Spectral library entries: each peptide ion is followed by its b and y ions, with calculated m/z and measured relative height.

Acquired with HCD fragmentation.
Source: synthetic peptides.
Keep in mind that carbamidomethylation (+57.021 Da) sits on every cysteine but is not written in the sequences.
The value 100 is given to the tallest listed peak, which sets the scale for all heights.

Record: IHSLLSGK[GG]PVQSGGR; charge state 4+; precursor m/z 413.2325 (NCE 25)
• 175.119: 4 (y1)
• 188.601: 4 (y4++)
• 232.140: 6 (y2)
• 251.150: 21 (b2)
• 282.679: 4 (b5++)
• 289.162: 24 (y3)
• 326.195: 4 (b6++)
• 338.182: 17 (b3)
• 350.690: 9 (y7++)
• 376.194: 100 (y4)
• 451.266: 43 (b4)
• 471.759: 4 (y8++)
• 475.775: 12 (b8++)
• 500.270: 4 (y9++)
• 504.252: 22 (y5)
• 524.301: 10 (b9++)
• 543.786: 10 (y10++)
• 564.350: 27 (b5)
• 573.835: 25 (b10++)
• 603.321: 4 (y6)
• 651.382: 5 (b6)
• 700.374: 45 (y7)
• 950.542: 10 (b8)

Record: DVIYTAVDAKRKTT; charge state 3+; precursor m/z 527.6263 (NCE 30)
• 120.066: 1 (y1)
• 215.103: 28 (b2)
• 328.187: 7 (b3)
• 352.724: 2 (y6++)
• 459.772: 5 (y8++)
• 495.291: 12 (y9++)
• 505.309: 2 (y4)
• 545.814: 45 (y10++)
• 627.346: 98 (y11++)
• 663.335: 1 (b6)
• 683.888: 100 (y12++)
• 704.441: 4 (y6)
• 819.468: 9 (y7)
• 918.537: 4 (y8)
• 989.574: 4 (y9)
• 1090.621: 5 (y10)

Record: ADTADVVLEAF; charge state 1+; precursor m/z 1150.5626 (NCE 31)
• 237.123: 4 (y2)
• 288.119: 45 (b3)
• 359.156: 6 (b4)
• 474.183: 52 (b5)
• 573.251: 100 (b6)
• 672.320: 46 (b7)
• 785.404: 14 (b8)
• 914.447: 5 (b9)

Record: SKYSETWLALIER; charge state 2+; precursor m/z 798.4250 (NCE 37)
• 175.119: 48 (y1)
• 216.134: 71 (b2)
• 304.162: 13 (y2)
• 379.198: 40 (b3)
• 417.246: 15 (y3)
• 466.230: 7 (b4)
• 530.330: 21 (y4)
• 595.272: 3 (b5)
• 601.367: 44 (y5)
• 696.320: 2 (b6)
• 714.451: 47 (y6)
• 754.909: 2 (y12++)
• 882.399: 1 (b7)
• 900.530: 51 (y7)
• 1001.578: 67 (y8)
• 1130.620: 36 (y9)
• 1217.652: 100 (y10)
• 1380.716: 89 (y11)

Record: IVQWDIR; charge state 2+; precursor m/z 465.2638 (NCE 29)
• 175.119: 15 (y1)
• 213.160: 21 (b2)
• 288.203: 49 (y2)
• 341.218: 6 (b3)
• 359.188: 4 (y5++)
• 403.230: 12 (y3)
• 408.722: 4 (y6++)
• 589.309: 32 (y4)
• 717.368: 100 (y5)
• 816.436: 26 (y6)

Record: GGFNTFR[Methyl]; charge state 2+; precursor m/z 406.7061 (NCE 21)
• 115.050: 8 (b2)
• 189.135: 7 (y1)
• 262.119: 29 (b3)
• 276.150: 2 (y4++)
• 336.203: 24 (y2)
• 349.685: 41 (y5++)
• 376.162: 5 (b4)
• 378.195: 5 (y6++)
• 437.251: 46 (y3)
• 477.209: 3 (b5)
• 551.294: 100 (y4)
• 698.362: 11 (y5)

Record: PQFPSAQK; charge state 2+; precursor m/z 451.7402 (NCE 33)
• 147.113: 29 (y1)
• 226.119: 100 (b2)
• 265.650: 6 (y5++)
• 275.171: 13 (y2)
• 346.208: 15 (y3)
• 373.187: 24 (b3)
• 433.241: 15 (y4)
• 470.240: 1 (b4)
• 530.293: 87 (y5)
• 557.272: 5 (b5)
• 628.309: 7 (b6)
• 677.362: 60 (y6)
• 805.420: 11 (y7)

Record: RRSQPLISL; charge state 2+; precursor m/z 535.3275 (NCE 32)
• 132.102: 10 (y1)
• 219.134: 59 (y2)
• 264.654: 6 (b4++)
• 313.180: 6 (b5++)
• 313.210: 6 (b2)
• 332.218: 8 (y3)
• 369.722: 100 (b6++)
• 426.264: 98 (b7++)
• 469.780: 62 (b8++)
• 528.300: 19 (b4)
• 542.355: 13 (y5)
• 738.437: 15 (b6)
• 851.521: 11 (b7)
• 913.547: 6 (y8)

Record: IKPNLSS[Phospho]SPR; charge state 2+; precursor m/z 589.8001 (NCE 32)
• 175.119: 14 (y1)
• 242.186: 23 (b2)
• 272.172: 84 (y2)
• 469.211: 59 (y8++)
• 526.202: 4 (y4)
• 533.258: 21 (y9++)
• 613.234: 17 (y5)
• 726.318: 15 (y6)
• 937.414: 100 (y8)

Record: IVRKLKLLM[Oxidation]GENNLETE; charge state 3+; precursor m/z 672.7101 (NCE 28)
• 148.060: 31 (y1)
• 249.108: 89 (y2)
• 369.261: 2 (b3)
• 378.151: 4 (y3)
• 426.313: 1 (b7++)
• 482.855: 1 (b8++)
• 497.356: 1 (b4)
• 556.373: 2 (b9++)
• 610.440: 2 (b5)
• 649.405: 4 (b11++)
• 706.426: 8 (b12++)
• 738.535: 2 (b6)
• 763.448: 67 (b13++)
• 819.990: 56 (b14++)
• 884.511: 100 (b15++)
• 935.035: 12 (b16++)
• 964.703: 1 (b8)

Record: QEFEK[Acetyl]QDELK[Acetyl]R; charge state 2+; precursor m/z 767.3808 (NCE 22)
• 175.119: 80 (y1)
• 258.108: 48 (b2)
• 345.224: 25 (y2)
• 405.177: 12 (b3)
• 458.309: 44 (y3)
• 500.775: 23 (y7++)
• 534.219: 17 (b4)
• 587.351: 19 (y4)
• 638.830: 60 (y9++)
• 702.378: 100 (y5)
• 704.325: 17 (b5)
• 830.437: 99 (y6)
• 1000.542: 83 (y7)
• 1129.585: 47 (y8)
• 1276.653: 58 (y9)
• 1359.643: 16 (b10)